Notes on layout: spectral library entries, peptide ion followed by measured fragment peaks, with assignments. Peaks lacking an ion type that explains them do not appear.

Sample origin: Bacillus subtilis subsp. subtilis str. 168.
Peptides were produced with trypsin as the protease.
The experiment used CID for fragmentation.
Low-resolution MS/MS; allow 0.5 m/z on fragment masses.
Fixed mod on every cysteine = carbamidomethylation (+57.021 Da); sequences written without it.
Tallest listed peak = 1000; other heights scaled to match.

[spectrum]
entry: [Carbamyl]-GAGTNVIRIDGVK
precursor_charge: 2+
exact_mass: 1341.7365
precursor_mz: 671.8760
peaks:
303.11=361 y3,
418.37=43 y4,
526.33=43 b6-NH3,
531.38=53 y5,
543.28=161 b6,
544.34=56 b6 13C,
558.16=192 y10^2+,
622.20=136 y12^2+,
663.18=1000 parent-H2O^2+,
687.47=108 y6,
688.48=42 y6 13C,
782.60=41 y7-H2O,
800.53=196 y7,
801.66=66 y7 13C,
812.44=86 b8,
899.74=123 y8,
900.71=56 y8 13C,
925.55=72 b9,
1013.66=69 y9,
1014.64=56 y9 13C,
1023.54=98 b10-NH3,
1040.63=676 b10,
1041.58=162 b10 13C,
1097.61=143 b11,
1098.67=64 b11 13C,
1179.73=42 b12-NH3,
1196.63=237 b12,
1197.61=133 b12 13C
Estimated confidence: strong